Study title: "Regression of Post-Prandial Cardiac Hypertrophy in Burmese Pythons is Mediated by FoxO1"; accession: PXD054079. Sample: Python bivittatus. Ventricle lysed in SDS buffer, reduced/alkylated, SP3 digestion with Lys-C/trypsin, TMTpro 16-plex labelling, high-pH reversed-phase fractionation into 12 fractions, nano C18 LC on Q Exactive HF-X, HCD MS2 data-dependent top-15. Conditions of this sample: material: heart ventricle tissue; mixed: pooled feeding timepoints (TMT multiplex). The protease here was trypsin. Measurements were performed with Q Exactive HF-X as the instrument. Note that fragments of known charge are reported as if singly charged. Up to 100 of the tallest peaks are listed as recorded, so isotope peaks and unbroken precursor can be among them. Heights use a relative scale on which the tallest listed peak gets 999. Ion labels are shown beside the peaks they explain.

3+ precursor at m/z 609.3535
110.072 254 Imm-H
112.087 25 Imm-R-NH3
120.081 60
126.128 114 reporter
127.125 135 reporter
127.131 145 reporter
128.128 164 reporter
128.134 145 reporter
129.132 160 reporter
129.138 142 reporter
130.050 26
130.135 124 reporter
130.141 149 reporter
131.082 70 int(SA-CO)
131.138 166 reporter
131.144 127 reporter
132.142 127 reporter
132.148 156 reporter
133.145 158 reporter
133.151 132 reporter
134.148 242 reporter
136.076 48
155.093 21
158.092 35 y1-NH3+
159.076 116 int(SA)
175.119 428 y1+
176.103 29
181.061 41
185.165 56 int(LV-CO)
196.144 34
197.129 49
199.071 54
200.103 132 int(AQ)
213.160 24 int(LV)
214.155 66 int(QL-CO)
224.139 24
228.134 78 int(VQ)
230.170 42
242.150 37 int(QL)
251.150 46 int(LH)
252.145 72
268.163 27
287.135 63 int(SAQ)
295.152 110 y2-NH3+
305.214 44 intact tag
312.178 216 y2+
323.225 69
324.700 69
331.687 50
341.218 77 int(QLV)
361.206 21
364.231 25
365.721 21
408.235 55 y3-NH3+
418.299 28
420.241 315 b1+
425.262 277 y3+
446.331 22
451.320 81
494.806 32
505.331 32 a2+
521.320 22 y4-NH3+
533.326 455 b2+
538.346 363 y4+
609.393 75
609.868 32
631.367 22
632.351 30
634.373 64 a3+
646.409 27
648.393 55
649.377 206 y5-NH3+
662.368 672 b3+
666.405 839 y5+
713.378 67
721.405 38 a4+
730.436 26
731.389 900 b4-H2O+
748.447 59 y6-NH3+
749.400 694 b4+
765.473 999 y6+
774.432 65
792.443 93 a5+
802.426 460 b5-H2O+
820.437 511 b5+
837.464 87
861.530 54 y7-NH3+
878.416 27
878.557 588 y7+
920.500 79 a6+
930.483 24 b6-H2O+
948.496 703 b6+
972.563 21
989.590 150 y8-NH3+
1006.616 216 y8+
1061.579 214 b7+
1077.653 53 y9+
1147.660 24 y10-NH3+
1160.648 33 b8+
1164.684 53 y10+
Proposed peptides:
1. (tmtpro)-DLESAQLVQILHR 0.99
Molecular formula: C74[13C]7H137N21[15N]2O24 | Calculated monoisotopic mass: 1825.0382 Da | Precursor error: +0.2 ppm | Cleavages seen: 12 of 12 | Protein: Rap1 GTPase-GDP dissociation stimulator 1 isoform X1 (RAP1GDS1, A0A9F2QBJ6) | Taxon: Python bivittatus | Order taken from the database: none